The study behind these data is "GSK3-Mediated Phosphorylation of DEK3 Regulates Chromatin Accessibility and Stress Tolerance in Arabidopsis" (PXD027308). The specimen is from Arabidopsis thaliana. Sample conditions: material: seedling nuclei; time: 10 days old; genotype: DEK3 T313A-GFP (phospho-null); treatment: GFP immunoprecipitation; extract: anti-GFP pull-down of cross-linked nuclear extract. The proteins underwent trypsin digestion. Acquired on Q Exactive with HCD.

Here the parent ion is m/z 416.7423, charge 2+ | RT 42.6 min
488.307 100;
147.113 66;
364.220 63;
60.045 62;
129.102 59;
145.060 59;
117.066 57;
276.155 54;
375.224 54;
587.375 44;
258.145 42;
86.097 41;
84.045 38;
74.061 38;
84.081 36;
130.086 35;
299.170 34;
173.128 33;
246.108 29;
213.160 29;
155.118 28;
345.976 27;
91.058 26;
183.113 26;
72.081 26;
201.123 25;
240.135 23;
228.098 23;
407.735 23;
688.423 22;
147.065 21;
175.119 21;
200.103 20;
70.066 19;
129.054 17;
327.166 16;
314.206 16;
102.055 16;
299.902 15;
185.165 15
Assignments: y1 at 147.113; y2 at 276.155; y3 at 375.224; y4 at 488.307; y5 at 587.375; y6 at 688.423; b2 at 145.060; b3 at 246.108; y1-H2O at 129.102; y1-NH3 at 130.086; y2-H2O at 258.145; y7-H2O++ at 364.220; b3-H2O at 228.098; b4-H2O at 327.166; a1 at 60.045; a2 at 117.066; precursor-H2O++ at 407.735; int. TV-CO at 173.128; int. TV-H2O at 183.113; int. VL-CO at 185.165; int. TV at 201.123; int. VL at 213.160; int. TVL at 314.206; imm. V at 72.081; imm. T at 74.061; imm. E-H2O at 84.045; imm. K-NH3 at 84.081; imm. L/I at 86.097; imm. E at 102.055
Ranking: {"SGTVLVEK": "99%"}
Molecular formula: C36H65N9O13
Mass error: -0.2 ppm
Intensity explained: 82%
Protein match: Large ribosomal subunit protein uL5c (RPL5, O04603)
Residues: 43-50
Cleavage: one end was not made by the enzyme
Residues whose order the peaks leave open: S1-G2